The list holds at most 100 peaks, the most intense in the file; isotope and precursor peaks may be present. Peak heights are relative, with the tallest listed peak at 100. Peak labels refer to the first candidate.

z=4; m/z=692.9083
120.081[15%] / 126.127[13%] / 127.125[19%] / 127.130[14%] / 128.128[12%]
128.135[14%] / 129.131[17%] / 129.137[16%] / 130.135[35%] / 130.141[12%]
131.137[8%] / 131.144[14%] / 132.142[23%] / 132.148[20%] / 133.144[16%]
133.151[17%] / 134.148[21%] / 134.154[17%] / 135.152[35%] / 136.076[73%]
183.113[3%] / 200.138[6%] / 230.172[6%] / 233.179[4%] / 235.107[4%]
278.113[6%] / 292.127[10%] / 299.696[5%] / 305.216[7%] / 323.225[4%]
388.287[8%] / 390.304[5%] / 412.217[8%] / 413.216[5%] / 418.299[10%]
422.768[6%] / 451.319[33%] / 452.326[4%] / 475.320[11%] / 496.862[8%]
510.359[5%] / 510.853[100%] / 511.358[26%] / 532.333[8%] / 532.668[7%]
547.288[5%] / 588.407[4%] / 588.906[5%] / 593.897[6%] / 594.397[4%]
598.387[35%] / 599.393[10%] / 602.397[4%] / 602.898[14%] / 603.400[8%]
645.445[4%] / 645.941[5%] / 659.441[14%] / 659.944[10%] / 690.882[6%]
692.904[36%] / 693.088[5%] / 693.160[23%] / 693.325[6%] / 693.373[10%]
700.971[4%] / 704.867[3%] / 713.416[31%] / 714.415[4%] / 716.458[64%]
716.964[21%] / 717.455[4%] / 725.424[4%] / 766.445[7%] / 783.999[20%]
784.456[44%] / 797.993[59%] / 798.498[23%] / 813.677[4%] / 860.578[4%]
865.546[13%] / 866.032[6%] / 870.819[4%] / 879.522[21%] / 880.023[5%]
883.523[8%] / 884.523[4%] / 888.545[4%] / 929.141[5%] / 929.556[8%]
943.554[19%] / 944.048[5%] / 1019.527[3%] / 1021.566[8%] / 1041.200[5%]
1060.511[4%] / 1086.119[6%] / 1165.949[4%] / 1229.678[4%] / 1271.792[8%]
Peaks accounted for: imm. F at 120.081; tag reporter at 126.127; tag reporter at 127.125; tag reporter at 127.130; tag reporter at 128.128; tag reporter at 128.135; tag reporter at 129.131; tag reporter at 129.137; tag reporter at 130.135; tag reporter at 130.141; tag reporter at 131.137; tag reporter at 131.144; tag reporter at 132.142; tag reporter at 132.148; tag reporter at 133.144; tag reporter at 133.151; tag reporter at 134.148; tag reporter at 134.154; tag reporter at 135.152; imm. Y at 136.076; internal NY at 278.113; internal YQ at 292.127; y2 2+ at 299.696; tag ion at 305.216; a1 at 390.304; internal PSIN at 412.217; b1 at 418.299; y1 at 451.319; y1 isotope at 452.326; b2 at 475.320; b4 2+ at 510.853; b4 2+ isotope at 511.358; b3 at 588.407; b6-H2O 2+ at 593.897; b6-H2O 2+ isotope at 594.397; y2 at 598.387; y2 isotope at 599.393; b6 2+ at 602.898; b6 2+ isotope at 603.400; b7 2+ at 659.441; b7 2+ isotope at 659.944; p 4+ at 692.904; p 4+ isotope at 693.160; y3 at 713.416; y3 isotope at 714.415; b8 2+ at 716.458; b8 2+ isotope at 716.964; y4-H2O at 766.445; y4 at 784.456; b9 2+ at 797.993; b9 2+ isotope at 798.498; b10 2+ at 879.522; b10 2+ isotope at 880.023; y5 at 883.523; y5 isotope at 884.523; b11 2+ at 943.554; b11 2+ isotope at 944.048; b14 2+ at 1086.119
Best hit: [TMTpro]-LGIK[TMTpro]PSINYYQVADFK[TMTpro]
Assignment confidence: firm, 99%
Next best: -
PTMs: a TMTpro tag on the N-terminus, a TMTpro tag on K4 and a TMTpro tag on K16
Calculated mass: 2767.6094 Da
Intensity explained: 82%
Bond coverage: 14 of 15
Residues the ladder does not order: P5-S6

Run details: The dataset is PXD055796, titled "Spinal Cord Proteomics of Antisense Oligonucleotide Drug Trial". The sample derives from Homo sapiens. The digest was prepared with trypsin. Run on Orbitrap Astral, fragmented with HCD.